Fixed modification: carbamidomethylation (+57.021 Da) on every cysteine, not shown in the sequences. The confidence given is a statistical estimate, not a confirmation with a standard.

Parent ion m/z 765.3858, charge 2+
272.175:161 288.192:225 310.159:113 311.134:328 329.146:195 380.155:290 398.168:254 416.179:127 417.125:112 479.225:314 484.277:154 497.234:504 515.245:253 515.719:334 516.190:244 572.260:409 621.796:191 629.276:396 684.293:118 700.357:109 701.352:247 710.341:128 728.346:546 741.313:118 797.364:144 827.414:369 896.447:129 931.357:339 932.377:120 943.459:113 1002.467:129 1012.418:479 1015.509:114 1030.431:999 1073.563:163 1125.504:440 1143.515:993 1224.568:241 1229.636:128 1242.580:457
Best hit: EAQSVN[+0.9840]EGDVLVVLG
ID confidence: highly likely
PTMs: deamidation on N6 | Theoretical neutral mass: 1528.7621 Da | Explained intensity: 54% | Cleavages seen: 7 of 14 | From protein: Acetyl-CoA carboxylase biotin carboxyl carrier protein subunit (BHS09_27985, Q1A7N3) | Protein positions: 56-70 | Taxon: Myxococcus xanthus | Precursor neutral mass: 1528.757 Da | Residues the ladder does not order: E1-Q3, N6-D9, V13-G15
Annotation: {"288.19": "y(3)", "329.15": "b(3)", "416.18": "b(4)", "515.25": "b(5)", "931.36": "b(9)", "1030.43": "b(10)", "1143.52": "b(11)", "1242.58": "b(12)", "311.13": "b(3)-H2O", "398.17": "b(4)-H2O", "497.23": "b(5)-H2O", "741.31": "b(7)-H2O", "1012.42": "b(10)-H2O", "1125.50": "b(11)-H2O", "1224.57": "b(12)-H2O", "417.13": "int(N[+0.9840]EGD)"}

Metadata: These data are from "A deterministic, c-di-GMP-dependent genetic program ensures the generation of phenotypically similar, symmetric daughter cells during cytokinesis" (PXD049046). Species: Myxococcus xanthus. Peptides were produced with trypsin as the protease. Fragmentation: HCD; instrument: Orbitrap Exploris 480.